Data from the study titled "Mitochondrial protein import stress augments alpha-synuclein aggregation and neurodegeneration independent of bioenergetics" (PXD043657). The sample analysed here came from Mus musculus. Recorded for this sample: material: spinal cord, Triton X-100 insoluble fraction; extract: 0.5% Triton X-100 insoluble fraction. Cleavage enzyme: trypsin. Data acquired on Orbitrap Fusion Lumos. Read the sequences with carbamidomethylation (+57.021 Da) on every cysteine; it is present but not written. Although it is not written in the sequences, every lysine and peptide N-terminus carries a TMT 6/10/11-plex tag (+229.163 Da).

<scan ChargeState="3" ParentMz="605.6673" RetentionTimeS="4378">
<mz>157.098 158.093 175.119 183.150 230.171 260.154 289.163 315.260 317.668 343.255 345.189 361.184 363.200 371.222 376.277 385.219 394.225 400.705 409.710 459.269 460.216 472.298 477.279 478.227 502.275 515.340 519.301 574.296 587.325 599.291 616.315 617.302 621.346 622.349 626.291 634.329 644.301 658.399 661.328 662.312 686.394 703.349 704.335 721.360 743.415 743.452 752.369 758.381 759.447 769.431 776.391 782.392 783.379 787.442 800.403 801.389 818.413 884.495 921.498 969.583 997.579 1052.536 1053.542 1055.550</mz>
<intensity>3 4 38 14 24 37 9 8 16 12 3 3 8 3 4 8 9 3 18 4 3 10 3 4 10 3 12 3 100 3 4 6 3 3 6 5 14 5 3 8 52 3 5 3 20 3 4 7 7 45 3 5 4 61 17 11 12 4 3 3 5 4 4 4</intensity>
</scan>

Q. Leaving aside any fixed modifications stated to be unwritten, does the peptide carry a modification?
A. No, none.

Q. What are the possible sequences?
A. IEDVTPIPSDSTRR (prob. 99%)

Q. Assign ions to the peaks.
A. y1 175.119, y4 519.301, y4²⁺ 260.154, y5 634.329, y5²⁺ 317.668, y6 721.360, y6²⁺ 361.184, y7 818.413, y7²⁺ 409.710, b1 343.255, b2 472.298, b3 587.325, b4 686.394, b5 787.442, b6 884.495, b7 997.579, y1-NH3 158.093, y4-NH3 502.275, y5-H2O 616.315, y5-NH3 617.302, y6-H2O 703.349, y6-NH3 704.335, y7-H2O 800.403, y7-NH3 801.389, y7-H2O²⁺ 400.705, b5-H2O 769.431, a1 315.260, a4 658.399, a5 759.447, a7 969.583, internal-STR 345.189, internal-DSTR 460.216, internal-PSDSTR 644.301, whole tag 230.171

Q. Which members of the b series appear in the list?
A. b1, b2, b3, b4, b5, b6 and b7.

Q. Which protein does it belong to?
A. Small ribosomal subunit protein uS11 (Rps14, P62264), residues 129 to 142.

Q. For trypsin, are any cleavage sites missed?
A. Missed cleavage count: 1; located after R13.